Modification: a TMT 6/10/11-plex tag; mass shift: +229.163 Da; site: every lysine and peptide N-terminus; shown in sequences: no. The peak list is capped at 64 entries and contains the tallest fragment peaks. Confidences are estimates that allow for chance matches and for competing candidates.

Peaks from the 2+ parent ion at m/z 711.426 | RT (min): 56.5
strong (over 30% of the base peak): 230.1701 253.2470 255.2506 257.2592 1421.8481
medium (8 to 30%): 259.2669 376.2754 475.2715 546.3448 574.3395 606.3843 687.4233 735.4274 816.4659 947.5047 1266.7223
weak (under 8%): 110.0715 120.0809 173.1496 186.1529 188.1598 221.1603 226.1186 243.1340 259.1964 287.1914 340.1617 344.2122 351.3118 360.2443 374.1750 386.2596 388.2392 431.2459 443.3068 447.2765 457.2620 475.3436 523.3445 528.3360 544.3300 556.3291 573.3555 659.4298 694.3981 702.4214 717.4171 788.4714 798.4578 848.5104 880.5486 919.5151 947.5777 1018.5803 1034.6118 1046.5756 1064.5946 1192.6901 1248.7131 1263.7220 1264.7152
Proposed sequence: GTSVLEMVK
Confidence: firm
Modifications: only the fixed ones
Explained intensity: 50%
Neutral mass: 1420.837 Da
Stretches of unproven order: none
Assignments:
- cleaved tag, 230.17
- a1, 259.20
- b1, 287.19
- a2, 360.24
- internal-LEM, 374.18
- y1, 376.28
- b2, 388.24
- a3, 447.28
- b3-18, 457.26
- b3, 475.27
- y2, 475.34
- a4, 546.34
- b4-18, 556.33
- b4, 574.34
- y3, 606.38
- a5, 659.43
- b5, 687.42
- precursor-18^2, 702.42
- y4-18, 717.42
- y4, 735.43
- a6, 788.47
- b6-18, 798.46
- b6, 816.47
- y5, 848.51
- a7, 919.52
- b7, 947.50
- y6, 947.58
- a8, 1018.58
- y7, 1034.61
- b8, 1046.58
- precursor, 1421.85

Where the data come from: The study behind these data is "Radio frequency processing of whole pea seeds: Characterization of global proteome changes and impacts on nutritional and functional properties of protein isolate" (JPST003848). The specimen is from Lathyrus oleraceus subsp. oleraceus. Experimental condition: material: seed protein isolate. Peptides were generated by digestion with trypsin. The experiment used Q Exactive as its mass spectrometer.